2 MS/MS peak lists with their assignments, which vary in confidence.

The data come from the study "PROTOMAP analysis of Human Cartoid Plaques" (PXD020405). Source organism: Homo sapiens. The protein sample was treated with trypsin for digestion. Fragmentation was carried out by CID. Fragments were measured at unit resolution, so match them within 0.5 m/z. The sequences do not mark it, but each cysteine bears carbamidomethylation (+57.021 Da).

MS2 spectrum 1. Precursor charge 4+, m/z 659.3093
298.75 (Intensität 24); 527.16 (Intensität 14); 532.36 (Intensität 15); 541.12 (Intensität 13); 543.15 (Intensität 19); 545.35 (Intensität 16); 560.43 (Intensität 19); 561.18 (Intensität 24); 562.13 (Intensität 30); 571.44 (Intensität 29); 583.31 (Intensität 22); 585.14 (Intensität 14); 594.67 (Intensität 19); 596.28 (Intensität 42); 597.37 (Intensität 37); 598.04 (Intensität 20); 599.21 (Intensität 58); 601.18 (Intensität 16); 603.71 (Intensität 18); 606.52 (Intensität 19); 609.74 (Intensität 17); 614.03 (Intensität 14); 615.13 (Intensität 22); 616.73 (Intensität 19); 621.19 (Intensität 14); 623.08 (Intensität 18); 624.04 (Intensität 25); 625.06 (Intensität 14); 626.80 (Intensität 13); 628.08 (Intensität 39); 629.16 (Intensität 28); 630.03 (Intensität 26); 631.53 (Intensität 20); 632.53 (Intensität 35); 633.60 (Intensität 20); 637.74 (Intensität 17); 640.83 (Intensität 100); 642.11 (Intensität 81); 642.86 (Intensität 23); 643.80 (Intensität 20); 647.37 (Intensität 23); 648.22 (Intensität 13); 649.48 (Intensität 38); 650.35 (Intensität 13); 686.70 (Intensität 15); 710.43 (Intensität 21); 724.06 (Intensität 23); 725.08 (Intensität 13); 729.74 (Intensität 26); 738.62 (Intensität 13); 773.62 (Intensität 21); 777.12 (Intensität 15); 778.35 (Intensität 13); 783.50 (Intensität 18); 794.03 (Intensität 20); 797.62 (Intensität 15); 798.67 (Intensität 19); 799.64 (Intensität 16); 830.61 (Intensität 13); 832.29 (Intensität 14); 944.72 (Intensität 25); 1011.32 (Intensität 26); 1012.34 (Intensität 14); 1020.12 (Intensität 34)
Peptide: LLDSGEYVCVARNPSGDDTKM(+15.99)YK (confidence 45%); or GKRTQSNDTSLDSGVDMNELHSSR (confidence 15%)
Peak identities (best match): y4 at 585.14

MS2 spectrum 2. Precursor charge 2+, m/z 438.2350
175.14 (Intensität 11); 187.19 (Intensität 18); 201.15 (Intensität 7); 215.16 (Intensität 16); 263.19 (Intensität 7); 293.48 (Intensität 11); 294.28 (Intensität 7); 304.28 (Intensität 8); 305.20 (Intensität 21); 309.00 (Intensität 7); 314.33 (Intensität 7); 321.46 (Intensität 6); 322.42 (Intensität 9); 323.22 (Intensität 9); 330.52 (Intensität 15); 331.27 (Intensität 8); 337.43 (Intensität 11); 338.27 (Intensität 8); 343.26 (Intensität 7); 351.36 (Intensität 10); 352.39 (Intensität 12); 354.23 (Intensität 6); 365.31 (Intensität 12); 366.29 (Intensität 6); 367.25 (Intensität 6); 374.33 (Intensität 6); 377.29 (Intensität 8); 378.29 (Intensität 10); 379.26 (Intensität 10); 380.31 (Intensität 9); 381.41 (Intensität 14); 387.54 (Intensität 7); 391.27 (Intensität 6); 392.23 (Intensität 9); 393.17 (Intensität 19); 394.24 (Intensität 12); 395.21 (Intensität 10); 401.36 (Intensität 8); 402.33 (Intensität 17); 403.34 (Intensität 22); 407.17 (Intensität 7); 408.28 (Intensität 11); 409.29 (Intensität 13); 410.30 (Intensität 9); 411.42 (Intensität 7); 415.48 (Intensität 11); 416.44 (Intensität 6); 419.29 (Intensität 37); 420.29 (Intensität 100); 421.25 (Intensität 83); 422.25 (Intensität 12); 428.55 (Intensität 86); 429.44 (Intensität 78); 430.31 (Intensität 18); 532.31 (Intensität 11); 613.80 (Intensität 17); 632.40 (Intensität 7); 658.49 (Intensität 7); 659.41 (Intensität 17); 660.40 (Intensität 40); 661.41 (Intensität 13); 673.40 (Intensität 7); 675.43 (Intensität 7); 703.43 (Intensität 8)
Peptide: no confident match